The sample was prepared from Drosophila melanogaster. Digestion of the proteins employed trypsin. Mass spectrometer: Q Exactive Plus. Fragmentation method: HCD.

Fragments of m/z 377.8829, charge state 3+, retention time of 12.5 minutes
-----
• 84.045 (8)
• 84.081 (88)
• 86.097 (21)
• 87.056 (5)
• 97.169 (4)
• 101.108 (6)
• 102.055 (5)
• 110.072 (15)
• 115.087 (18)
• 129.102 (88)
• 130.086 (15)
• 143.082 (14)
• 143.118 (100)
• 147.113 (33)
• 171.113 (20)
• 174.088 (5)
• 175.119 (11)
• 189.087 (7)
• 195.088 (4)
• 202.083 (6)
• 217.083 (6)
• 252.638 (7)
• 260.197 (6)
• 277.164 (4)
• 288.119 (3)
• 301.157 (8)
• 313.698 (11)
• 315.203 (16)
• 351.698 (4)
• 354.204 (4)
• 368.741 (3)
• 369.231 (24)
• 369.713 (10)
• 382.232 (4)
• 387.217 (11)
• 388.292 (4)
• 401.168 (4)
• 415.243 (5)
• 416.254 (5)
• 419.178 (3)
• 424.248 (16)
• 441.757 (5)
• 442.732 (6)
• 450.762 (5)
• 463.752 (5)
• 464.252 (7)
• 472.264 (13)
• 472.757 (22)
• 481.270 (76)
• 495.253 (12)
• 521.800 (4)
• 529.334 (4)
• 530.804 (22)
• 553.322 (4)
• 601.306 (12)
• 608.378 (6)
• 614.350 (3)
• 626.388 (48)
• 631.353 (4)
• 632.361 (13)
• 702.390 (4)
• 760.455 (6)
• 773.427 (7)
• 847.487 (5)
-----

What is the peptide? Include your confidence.
AVNSKEDKLK
Match confidence: 99%

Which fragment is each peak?
84.045 imm. E-H2O, 84.081 imm. K-NH3, 86.097 imm. L/I, 87.056 imm. N, 101.108 imm. K, 102.055 imm. E, 129.102 y(1)-H2O, 130.086 y(1)-NH3, 143.118 a(2), 147.113 y(1), 171.113 b(2), 174.088 NS-CO internal, 202.083 NS internal, 260.197 y(2), 354.204 y(9)^3, 388.292 y(3), 415.243 y(7)-H2O^2, 424.248 y(7)^2, 472.264 y(8)-H2O^2, 472.757 y(8)-NH3^2, 481.270 y(8)^2, 521.800 y(9)-H2O^2, 530.804 y(9)^2, 614.350 y(5)-H2O, 632.361 y(5), 760.455 y(6), 847.487 y(7)
Likely co-fragmented peptide: KPITPAK, 2+, precursor 377.74. Ions: 315.203 y(3), 529.334 y(5), 608.378 b(6), 626.388 y(6)